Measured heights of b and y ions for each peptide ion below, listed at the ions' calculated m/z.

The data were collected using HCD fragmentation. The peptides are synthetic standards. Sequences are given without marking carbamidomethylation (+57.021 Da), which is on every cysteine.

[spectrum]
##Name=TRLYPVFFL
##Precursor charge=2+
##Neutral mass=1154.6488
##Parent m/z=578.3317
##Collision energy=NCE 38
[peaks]
132.102 / 0.18 = y1,
258.156 / 0.08 = b2,
279.170 / 0.44 = y2,
316.182 / 0.10 = b5++,
371.240 / 0.07 = b3,
534.303 / 0.44 = b4,
631.356 / 0.07 = b5,
730.425 / 1.00 = b6,
877.493 / 0.85 = b7,
1024.562 / 0.07 = b8

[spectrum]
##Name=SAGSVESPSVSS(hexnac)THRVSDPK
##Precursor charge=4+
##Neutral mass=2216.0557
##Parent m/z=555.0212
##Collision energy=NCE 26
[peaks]
147.113 / 0.03 = y1,
159.076 / 0.44 = b2,
216.098 / 0.08 = b3,
244.166 / 1.00 = y2,
303.130 / 0.07 = b4,
402.198 / 0.05 = b5,
531.241 / 0.05 = b6,
533.937 / 0.24 = y13+++,
562.948 / 0.07 = y14+++,
605.962 / 0.03 = y15+++,
615.310 / 0.04 = y9++,
618.273 / 0.02 = b7,
638.985 / 0.05 = y16+++,
658.640 / 0.02 = b18+++,
658.826 / 0.19 = y10++,
667.996 / 0.04 = y17+++,
687.003 / 0.10 = y18+++,
708.360 / 0.08 = y11++,
751.876 / 0.10 = y12++,
800.402 / 0.46 = y13++,
802.358 / 0.01 = b9,
836.892 / 0.06 = b15++,
843.918 / 0.31 = y14++,
886.427 / 0.11 = b16++,
908.440 / 0.38 = y15++,
957.974 / 0.03 = y16++

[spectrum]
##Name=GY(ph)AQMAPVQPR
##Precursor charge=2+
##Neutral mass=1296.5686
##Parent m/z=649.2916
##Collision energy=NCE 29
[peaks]
175.119 / 0.03 = y1,
272.172 / 0.17 = y2,
298.679 / 0.02 = y5++,
301.058 / 0.28 = b2,
372.096 / 0.24 = b3,
400.230 / 0.06 = y3,
500.154 / 0.17 = b4,
596.352 / 1.00 = y5,
631.195 / 0.11 = b5,
667.389 / 0.61 = y6,
702.232 / 0.10 = b6,
798.429 / 0.47 = y7,
926.488 / 0.15 = y8,
997.525 / 0.10 = y9

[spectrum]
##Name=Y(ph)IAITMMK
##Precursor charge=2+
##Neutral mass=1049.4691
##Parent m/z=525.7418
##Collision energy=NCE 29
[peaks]
147.113 / 0.07 = y1,
278.153 / 0.12 = y2,
357.121 / 0.26 = b2,
409.194 / 0.08 = y3,
428.158 / 0.17 = b3,
510.241 / 0.35 = y4,
541.242 / 0.01 = b4,
623.326 / 0.24 = y5,
694.363 / 1.00 = y6,
807.447 / 0.04 = y7

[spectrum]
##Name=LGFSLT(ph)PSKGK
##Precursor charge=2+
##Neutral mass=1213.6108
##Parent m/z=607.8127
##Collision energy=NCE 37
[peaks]
147.113 / 0.19 = y1,
171.113 / 0.25 = b2,
204.134 / 0.25 = y2,
318.181 / 0.12 = b3,
332.229 / 0.19 = y3,
405.213 / 0.07 = b4,
419.261 / 0.12 = y4,
449.226 / 0.08 = y8++,
516.314 / 1.00 = y5,
522.760 / 0.04 = y9++,
551.271 / 0.02 = y10++,
697.328 / 0.05 = y6,
810.412 / 0.08 = y7,
897.444 / 0.19 = y8,
1044.513 / 0.04 = y9,
1101.534 / 0.07 = y10

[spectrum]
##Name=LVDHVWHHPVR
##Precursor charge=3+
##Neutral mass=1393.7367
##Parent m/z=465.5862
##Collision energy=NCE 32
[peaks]
175.119 / 0.43 = y1,
213.160 / 0.13 = b2,
254.653 / 0.29 = y4++,
323.183 / 0.06 = y5++,
371.240 / 1.00 = y3,
416.222 / 0.17 = y6++,
465.246 / 0.37 = b4,
465.756 / 0.44 = y7++,
508.299 / 0.43 = y4,
534.286 / 0.27 = y8++,
564.314 / 0.04 = b5,
591.799 / 0.43 = y9++,
641.334 / 0.23 = y10++,
645.358 / 0.29 = y5,
750.393 / 0.04 = b6,
831.437 / 0.63 = y6,
887.452 / 0.15 = b7,
930.506 / 0.18 = y7

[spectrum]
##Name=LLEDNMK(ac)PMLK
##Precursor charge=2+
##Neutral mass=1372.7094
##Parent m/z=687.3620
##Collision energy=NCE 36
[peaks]
147.113 / 0.08 = y1,
227.175 / 0.21 = b2,
260.197 / 0.20 = y2,
356.218 / 0.02 = b3,
391.237 / 0.07 = y3,
471.245 / 0.02 = b4,
488.290 / 1.00 = y4,
658.396 / 0.20 = y5,
716.328 / 0.01 = b6,
789.436 / 0.06 = y6,
886.434 / 0.02 = b7,
903.479 / 0.07 = y7,
1018.506 / 0.10 = y8,
1147.549 / 0.12 = y9,
1260.633 / 0.02 = y10

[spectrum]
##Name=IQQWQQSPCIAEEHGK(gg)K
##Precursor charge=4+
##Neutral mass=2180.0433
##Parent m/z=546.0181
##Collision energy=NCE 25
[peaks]
147.113 / 0.02 = y1,
242.150 / 0.09 = b2,
292.169 / 0.01 = y4++,
356.690 / 0.01 = y5++,
370.208 / 0.11 = b3,
428.212 / 0.25 = y10+++,
446.272 / 0.04 = y3,
456.730 / 0.04 = y7++,
457.222 / 0.06 = y11+++,
513.272 / 0.05 = y8++,
556.288 / 0.07 = b4,
583.331 / 0.04 = y4,
593.288 / 0.10 = y9++,
641.814 / 1.00 = y10++,
647.307 / 0.01 = y15+++,
684.346 / 0.10 = b5,
685.330 / 0.30 = y11++,
712.374 / 0.02 = y5,
749.359 / 0.05 = y12++,
812.405 / 0.04 = b6,
841.416 / 0.02 = y6,
899.437 / 0.01 = b7,
912.453 / 0.06 = y7,
1025.537 / 0.04 = y8

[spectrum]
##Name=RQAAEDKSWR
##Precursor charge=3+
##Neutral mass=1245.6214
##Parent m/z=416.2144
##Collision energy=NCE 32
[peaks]
175.119 / 0.26 = y1,
178.606 / 0.01 = b3++,
214.124 / 0.02 = b4++,
285.167 / 0.18 = b2,
288.666 / 0.09 = y4++,
346.180 / 0.10 = y5++,
356.204 / 0.38 = b3,
361.198 / 0.23 = y2,
427.241 / 0.43 = b4,
443.723 / 0.03 = b8++,
446.220 / 0.02 = y7++,
448.230 / 1.00 = y3,
536.762 / 0.01 = b9++,
556.284 / 0.39 = b5,
576.325 / 0.23 = y4,
671.311 / 0.35 = b6,
691.352 / 0.22 = y5,
799.406 / 0.02 = b7,
820.395 / 0.05 = y6,
891.432 / 0.02 = y7,
962.469 / 0.02 = y8